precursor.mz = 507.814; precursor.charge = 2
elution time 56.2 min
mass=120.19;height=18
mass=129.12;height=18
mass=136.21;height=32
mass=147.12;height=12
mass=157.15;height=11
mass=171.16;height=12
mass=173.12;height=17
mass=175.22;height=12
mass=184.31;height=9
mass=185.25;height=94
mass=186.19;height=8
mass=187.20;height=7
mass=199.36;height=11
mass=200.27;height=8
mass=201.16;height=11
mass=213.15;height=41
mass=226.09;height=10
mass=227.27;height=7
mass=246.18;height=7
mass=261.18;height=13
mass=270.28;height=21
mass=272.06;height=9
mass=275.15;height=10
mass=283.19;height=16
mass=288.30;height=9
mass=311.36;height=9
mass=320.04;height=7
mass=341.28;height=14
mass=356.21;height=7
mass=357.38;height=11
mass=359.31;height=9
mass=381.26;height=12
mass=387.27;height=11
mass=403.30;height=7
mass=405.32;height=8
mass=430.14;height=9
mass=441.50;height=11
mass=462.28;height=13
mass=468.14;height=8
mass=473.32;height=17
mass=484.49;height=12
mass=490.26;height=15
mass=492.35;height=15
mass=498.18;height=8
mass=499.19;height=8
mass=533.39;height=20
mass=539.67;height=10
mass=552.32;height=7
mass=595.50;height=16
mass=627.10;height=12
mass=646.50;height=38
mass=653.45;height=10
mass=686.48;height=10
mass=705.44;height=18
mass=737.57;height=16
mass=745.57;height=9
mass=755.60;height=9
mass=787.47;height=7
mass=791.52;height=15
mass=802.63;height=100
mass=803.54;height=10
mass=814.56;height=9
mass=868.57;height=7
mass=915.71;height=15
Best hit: VIGVLASEVK
How sure: confident
Elemental formula: C46H83N11O14; Share of listed intensity explained: 44%; Organism: Deinococcus radiodurans; Observed mass: 1013.613 Da; Order taken from the database: S7-E8
Fragment ions: 147.12 is y1; 246.18 is y2; 462.28 is y4; 533.39 is y5; 646.50 is y6; 745.57 is y7; 802.63 is y8; 915.71 is y9; 213.15 is b2; 270.28 is b3; 868.57 is b9; 129.12 is y1-H2O; 357.38 is y3-H2O; 185.25 is a2; 341.28 is a4; 803.54 is y8 M+1

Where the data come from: Digestion enzyme: trypsin. Precursors were fragmented using HCD. Fragment m/z values are accurate only to about 0.5.